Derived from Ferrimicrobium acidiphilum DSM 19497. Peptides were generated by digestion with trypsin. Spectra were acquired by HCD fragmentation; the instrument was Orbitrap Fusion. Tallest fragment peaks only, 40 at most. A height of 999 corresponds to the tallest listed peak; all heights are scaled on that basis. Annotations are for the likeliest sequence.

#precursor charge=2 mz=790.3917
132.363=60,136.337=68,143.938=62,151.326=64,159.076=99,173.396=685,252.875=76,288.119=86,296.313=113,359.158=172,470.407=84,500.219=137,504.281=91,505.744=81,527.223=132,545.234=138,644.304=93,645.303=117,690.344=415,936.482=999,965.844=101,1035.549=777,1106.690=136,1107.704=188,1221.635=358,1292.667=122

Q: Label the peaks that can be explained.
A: 504.281 y4, 690.344 y6 +GE, 936.482 y8 +FV, 1035.549 y9 +V, 1221.635 y10 +W, 1292.667 y11 +A, 159.076 b2 +SA, 288.119 b3 +Q[Deamidated], 359.158 b4 +A, 545.234 b5 +W, 644.304 b6 +V, 527.223 b5-H2O

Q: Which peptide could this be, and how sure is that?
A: SAQ[Deamidated]AWVFVGELSER, probability 98%

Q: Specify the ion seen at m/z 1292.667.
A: mz=1292.667; ion=y11; description=the last 11 residues (AWVFVGELSER), charge 1+

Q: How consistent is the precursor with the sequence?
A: Referenced to the computed m/z of 790.3912, the error is +0.6 ppm.

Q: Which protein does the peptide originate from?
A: SPBc2 prophage-derived glycosyltransferase SunS (sunS1, A0A0D8FWE2), residues 36 to 49.

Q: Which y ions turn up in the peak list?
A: y4, y6, y8, y9, y10 and y11.